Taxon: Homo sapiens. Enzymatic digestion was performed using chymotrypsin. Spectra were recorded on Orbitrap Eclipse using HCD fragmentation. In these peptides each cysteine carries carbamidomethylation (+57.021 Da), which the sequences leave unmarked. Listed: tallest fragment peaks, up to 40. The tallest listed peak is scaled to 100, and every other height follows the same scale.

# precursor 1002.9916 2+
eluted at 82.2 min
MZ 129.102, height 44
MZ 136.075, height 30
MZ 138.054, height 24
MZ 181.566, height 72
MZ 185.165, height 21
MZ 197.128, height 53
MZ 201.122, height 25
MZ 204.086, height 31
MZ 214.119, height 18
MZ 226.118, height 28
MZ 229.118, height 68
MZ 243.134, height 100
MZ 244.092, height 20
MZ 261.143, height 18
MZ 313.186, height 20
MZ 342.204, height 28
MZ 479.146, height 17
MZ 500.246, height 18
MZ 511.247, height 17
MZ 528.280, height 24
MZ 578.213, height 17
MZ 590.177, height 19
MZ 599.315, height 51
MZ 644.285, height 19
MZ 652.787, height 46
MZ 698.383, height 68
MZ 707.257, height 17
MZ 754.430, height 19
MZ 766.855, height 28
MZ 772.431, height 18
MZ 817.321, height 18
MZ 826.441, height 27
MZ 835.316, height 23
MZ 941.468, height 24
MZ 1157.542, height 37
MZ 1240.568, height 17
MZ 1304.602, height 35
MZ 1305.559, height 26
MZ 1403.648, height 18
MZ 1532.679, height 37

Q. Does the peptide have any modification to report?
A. Yes. Modification list: oxidation on M12.

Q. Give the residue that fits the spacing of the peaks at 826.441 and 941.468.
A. Observed difference: 115.027. Matching residue: aspartate (D). Residue mass: 115.027.

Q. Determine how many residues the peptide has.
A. 18 residues.

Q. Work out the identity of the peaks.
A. 201.122 is internal VE-28, 214.119 is b(2), 229.118 is internal VE, 243.134 is y(2)-18, 244.092 is internal QD, 261.143 is y(2), 342.204 is y(3)-18, 479.146 is internal DSEM[Oxidation], 511.247 is b(5)-17, 528.280 is b(5), 599.315 is b(6), 644.285 is b(12)-17^2, 652.787 is b(12)^2, 698.383 is b(7), 766.855 is b(14)^2, 826.441 is b(8), 941.468 is b(9), 1157.542 is b(11), 1403.648 is b(13), 1532.679 is b(14)

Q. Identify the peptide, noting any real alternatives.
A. VNKADAVQDSEM[Oxidation]VELVEL (near certain, 99%)

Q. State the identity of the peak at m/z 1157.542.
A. At m/z 1157.542: b(11), corresponding to the first 11 residues (VNKADAVQDSE), charge 1+.

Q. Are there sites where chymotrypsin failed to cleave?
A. 1, after L15.